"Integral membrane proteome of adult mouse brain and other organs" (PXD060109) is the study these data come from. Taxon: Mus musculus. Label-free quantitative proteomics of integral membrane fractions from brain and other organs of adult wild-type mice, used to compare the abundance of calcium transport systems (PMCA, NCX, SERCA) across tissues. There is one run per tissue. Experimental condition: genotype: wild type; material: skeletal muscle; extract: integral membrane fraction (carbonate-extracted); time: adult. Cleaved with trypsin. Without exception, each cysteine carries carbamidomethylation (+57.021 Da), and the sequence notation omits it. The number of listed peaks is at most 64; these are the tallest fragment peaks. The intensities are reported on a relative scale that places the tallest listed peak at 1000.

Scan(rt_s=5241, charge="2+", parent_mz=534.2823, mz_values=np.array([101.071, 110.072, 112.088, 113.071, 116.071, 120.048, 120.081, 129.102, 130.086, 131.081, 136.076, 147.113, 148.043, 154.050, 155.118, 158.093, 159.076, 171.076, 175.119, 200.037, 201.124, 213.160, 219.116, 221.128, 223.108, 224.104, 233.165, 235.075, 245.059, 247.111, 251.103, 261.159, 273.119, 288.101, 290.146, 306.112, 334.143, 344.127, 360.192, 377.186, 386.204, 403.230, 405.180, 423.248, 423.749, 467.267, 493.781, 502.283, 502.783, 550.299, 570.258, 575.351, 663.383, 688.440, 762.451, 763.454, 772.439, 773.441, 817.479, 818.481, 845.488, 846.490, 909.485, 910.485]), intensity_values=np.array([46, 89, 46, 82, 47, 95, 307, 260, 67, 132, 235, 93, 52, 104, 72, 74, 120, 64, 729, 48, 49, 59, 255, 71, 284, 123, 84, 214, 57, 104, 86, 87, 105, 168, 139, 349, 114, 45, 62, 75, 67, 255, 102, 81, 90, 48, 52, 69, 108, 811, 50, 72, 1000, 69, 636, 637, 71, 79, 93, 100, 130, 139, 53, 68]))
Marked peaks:
175.119	y1
290.146	y2
403.230	y3
550.299	y4
663.383	y5
762.451	y6
909.485	y7
159.076	b2
306.112	b3
405.180	b4
158.093	y1-NH3
273.119	y2-NH3
386.204	y3-NH3
845.488	y7-CH4SO
288.101	b3-H2O
131.081	a2
377.186	a4
502.283	precursor-CH4SO++
213.160	internal VL
219.116	internal M(ox)V-CO
233.165	internal LF-CO
235.075	internal SM(ox)
247.111	internal M(ox)V
261.159	internal LF
334.143	internal SM(ox)V
112.088	R-NH3 immonium
120.081	F immonium
846.490	y7-CH4SO iso1
Top candidate: ASM(ox)VLFLDR, probability 99%
Modified residues: oxidation on M3
Chemical formula: C47H78N12O14S
Calculated mass: 1066.5481 Da
Mass error: +1.8 ppm
Backbone bonds with an ion: 7 of 8
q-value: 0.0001
Species: Mus musculus
Observed mass: 1066.550 Da